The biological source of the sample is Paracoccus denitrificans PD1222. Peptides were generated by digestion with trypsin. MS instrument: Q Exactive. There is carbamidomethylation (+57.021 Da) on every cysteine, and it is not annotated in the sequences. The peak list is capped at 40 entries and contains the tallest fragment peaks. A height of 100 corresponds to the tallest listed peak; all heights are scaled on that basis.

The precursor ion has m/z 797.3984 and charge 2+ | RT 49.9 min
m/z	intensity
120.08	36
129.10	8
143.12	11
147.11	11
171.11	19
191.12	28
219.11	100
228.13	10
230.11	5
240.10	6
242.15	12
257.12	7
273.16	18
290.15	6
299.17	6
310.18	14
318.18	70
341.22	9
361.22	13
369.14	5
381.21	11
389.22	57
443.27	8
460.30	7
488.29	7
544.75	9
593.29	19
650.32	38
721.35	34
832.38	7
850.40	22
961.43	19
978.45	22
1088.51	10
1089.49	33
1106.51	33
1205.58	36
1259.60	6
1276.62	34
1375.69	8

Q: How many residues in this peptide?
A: Length: 15 residues.

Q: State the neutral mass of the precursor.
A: 1592.782 Da, obtained as 2 × (m/z − 1.00728).

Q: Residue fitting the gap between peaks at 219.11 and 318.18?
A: Gap: 99.07 | Match: valine (V) | Residue mass: 99.07

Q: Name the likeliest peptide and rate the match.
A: FAVAVQQEAGPDAYK 99%

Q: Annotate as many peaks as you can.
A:
ion	m/z
imm(F)	120.08
y1-H2O	129.10
int. AV-CO	143.12
y1	147.11
int. AV	171.11
a2	191.12
b2	219.11
int. VQ	228.13
int. AVA	242.15
int. QQ	257.12
int. AVQ	299.17
y2	310.18
b3	318.18
int. AVAV	341.22
a4	361.22
y3	381.21
b4	389.22
a5	460.30
b5	488.29
y10-H2O^2	544.75
y5	593.29
y6	650.32
y7	721.35
y8	850.40
y9-NH3	961.43
y9	978.45
y10-H2O	1088.51
y10-NH3	1089.49
y10	1106.51
y11	1205.58
y12-NH3	1259.60
y12	1276.62
y13	1375.69